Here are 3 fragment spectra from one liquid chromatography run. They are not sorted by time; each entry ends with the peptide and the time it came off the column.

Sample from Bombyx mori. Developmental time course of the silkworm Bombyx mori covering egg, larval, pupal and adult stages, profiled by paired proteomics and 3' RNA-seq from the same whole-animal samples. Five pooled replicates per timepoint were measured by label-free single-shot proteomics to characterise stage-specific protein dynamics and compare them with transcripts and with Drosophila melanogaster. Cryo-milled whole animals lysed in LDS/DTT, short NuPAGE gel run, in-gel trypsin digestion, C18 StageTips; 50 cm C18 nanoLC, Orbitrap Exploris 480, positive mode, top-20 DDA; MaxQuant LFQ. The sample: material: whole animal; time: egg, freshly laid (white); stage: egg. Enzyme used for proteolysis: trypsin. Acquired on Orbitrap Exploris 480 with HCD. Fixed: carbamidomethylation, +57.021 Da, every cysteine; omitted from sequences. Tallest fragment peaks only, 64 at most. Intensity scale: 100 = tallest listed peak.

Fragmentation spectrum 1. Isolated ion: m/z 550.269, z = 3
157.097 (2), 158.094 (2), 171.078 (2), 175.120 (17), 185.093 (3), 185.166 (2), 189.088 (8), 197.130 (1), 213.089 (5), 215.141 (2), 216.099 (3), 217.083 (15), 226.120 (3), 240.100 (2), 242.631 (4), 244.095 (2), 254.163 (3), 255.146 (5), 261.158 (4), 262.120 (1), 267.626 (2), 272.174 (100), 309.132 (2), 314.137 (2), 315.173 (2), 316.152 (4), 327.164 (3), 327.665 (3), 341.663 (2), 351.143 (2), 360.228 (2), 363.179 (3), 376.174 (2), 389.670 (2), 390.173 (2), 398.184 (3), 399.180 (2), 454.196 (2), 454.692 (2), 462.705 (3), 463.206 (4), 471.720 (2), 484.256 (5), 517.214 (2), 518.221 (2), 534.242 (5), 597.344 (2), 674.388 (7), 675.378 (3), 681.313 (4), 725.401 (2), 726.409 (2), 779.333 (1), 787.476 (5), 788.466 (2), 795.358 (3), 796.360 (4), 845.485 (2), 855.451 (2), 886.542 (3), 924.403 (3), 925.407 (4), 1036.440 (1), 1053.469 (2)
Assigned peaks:
y1	175.120
y2	272.174
y4	484.256
y4^2	242.631
y5	597.344
y6	725.401
b2	226.120
b3	363.179
b5	534.242
b5^2	267.626
b6	681.313
b7	795.358
b7^2	398.184
b8	924.403
b8^2	462.705
y1-17	158.094
y2-18	254.163
y2-17	255.146
b5-17	517.214
b7-17^2	389.670
b8-17^2	454.196
b9-17^2	518.221
int(PD-28)	185.093
int(PD)	213.089
int(NE-28)	216.099
int(NE)	244.095
int(NF)	262.120
int(HGN)	309.132
Plausible peptides:
1) PQHGNFNEQLPDPR - very high, 99%
tR = 53.3 min

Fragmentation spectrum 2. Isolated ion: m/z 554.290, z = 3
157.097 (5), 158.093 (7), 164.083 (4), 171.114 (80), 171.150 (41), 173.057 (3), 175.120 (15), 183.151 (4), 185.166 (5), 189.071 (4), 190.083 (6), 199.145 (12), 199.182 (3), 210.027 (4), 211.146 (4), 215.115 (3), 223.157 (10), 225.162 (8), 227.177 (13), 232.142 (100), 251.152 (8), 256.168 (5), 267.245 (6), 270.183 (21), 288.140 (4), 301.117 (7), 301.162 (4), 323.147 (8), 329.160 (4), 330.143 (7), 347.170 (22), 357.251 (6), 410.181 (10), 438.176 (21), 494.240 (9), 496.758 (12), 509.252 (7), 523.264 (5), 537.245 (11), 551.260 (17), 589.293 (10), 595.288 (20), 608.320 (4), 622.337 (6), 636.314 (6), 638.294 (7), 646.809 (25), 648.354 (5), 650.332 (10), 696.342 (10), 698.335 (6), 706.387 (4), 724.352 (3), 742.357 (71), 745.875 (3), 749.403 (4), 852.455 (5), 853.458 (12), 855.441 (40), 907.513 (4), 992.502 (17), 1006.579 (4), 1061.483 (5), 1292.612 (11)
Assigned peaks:
y1	175.120
y2	232.142
y3	347.170
y4	494.240
y5	595.288
y6	742.357
y7	855.441
y8	992.502
y8^2	496.758
y10^2	589.293
y11	1292.612
y11^2	646.809
y12^2	696.342
y13^2	745.875
b2	171.114
b3	270.183
y1-17	158.093
y2-17	215.115
y3-18	329.160
y3-17	330.143
y6-18	724.352
y11-17^2	638.294
int(VV-28)	171.150
int(N[+0.9840]G)	173.057
int(VV)	199.145
int(HI-28)	223.157
int(HI)	251.152
int(N[+0.9840]GQ)	301.117
int(GQH)	323.147
int(N[+0.9840]GQH)	438.176
Plausible peptides:
1) AVVVN[+0.9840]GQHIFTFDGR - very high, 99%
tR = 91.1 min

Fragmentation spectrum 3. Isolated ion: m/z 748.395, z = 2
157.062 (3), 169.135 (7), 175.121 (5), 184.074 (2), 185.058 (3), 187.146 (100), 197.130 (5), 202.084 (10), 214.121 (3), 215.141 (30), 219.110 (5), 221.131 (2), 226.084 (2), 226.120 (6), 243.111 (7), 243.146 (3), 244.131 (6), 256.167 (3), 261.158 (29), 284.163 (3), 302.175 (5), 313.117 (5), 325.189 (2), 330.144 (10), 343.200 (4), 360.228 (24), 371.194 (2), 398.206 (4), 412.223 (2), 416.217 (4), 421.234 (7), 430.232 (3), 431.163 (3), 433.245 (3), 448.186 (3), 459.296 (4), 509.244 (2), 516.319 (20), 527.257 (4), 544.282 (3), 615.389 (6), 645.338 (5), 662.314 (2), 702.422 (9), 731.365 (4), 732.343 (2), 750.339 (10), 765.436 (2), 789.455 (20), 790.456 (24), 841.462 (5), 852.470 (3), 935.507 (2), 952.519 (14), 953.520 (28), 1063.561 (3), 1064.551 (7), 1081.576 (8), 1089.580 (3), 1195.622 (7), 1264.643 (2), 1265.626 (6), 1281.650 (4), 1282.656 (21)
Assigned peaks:
y2	261.158
y3	360.228
y4	459.296
y5	516.319
y6	615.389
y7	702.422
y8	789.455
y9	952.519
y12	1281.650
b2	215.141
b3	302.175
b4	416.217
b5	544.282
y2-18	243.146
y2-17	244.131
y3-17	343.200
y10-17	1063.561
y12-17	1264.643
b2-18	197.130
b3-18	284.163
b4-18	398.206
b5-17	527.257
a2	187.146
int(SN-18)	184.074
int(SN)	202.084
int(VN)	214.121
int(NQ)	243.111
int(VGV)	256.167
int(SNQ)	330.144
Plausible peptides:
1) TLSNQYSSVGVVNK - very high, 99%
tR = 56.2 min